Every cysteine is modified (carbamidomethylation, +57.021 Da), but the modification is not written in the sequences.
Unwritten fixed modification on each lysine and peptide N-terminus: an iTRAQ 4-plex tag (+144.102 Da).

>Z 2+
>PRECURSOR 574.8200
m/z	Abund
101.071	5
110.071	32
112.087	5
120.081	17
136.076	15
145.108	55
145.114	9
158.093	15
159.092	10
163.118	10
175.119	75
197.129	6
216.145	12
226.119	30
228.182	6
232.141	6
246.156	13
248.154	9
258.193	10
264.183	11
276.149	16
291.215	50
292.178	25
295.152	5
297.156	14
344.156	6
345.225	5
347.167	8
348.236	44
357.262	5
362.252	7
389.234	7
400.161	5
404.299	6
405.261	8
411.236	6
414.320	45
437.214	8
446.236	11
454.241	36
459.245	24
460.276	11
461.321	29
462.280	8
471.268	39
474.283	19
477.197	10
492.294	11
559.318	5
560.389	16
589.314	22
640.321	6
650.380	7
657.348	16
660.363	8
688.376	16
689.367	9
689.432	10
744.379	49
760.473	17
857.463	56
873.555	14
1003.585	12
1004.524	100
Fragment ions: 175.12 y1+ | 857.46 y7+ | 145.11 whole tag | 744.38 y6+ | 471.27 y4+ | 454.24 y4-NH3+ | 292.18 b1+ | 474.28 b3-H2O+ | 120.08 imm F | 657.35 y5+ | 158.09 y1-NH3+ | 297.16 int. PQA | 246.16 y2+ | 492.29 b3+ | 264.18 a1+ | 159.09 imm W | 660.36 b4-H2O+ | 405.26 b2+ | 640.32 y5-NH3+ | 101.07 imm Q | 112.09 imm R-NH3
Peptide call: FLSWPQAR
How sure: confident, 99%
Modified residues: only the fixed ones
Precursor error: -0.5 ppm
Bond coverage: 6 of 7
From protein: Transmembrane protein 176B (Tmem176b, Q9R1Q6)

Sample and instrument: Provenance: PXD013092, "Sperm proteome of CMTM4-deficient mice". Organism(s): Mus musculus. Experimental condition: material: sperm; itraq mix: Cmtm4 knockout and wild type. Cleavage enzyme: trypsin. Instrument used: Q Exactive.